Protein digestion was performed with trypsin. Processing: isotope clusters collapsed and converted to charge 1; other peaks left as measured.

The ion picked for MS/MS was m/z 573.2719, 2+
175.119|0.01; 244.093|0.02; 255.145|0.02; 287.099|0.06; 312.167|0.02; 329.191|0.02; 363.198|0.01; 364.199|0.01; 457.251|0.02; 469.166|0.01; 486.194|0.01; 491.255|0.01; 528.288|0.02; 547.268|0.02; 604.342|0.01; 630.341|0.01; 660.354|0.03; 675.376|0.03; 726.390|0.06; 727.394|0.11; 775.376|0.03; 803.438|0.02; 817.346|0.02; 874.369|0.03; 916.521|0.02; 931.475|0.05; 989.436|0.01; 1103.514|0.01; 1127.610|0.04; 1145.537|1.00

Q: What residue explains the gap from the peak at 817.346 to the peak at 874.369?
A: The peaks are 57.023 apart, matching glycine (G) with residue mass 57.021.

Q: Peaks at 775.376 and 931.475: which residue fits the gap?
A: Observed difference: 156.099. Matching residue: arginine (R). Residue mass: 156.101.

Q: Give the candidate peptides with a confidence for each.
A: (+42.01)-GDRDLSMGPR
Confidence in the match: firm
Lower-ranked matches: -

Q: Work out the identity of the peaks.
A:
y1	175.119
y2-NH3	255.145
y3-NH3	312.167
y3	329.191
b4-NH3	469.166
b4	486.194
y5	547.268
y6	660.354
y7	775.376
b7	817.346
b8	874.369
y8	931.475
precursor	1145.537

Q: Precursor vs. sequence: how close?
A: Using the theoretical m/z of 573.2720, one obtains an error of -0.2 ppm.

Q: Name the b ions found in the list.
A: b4, b7 and b8.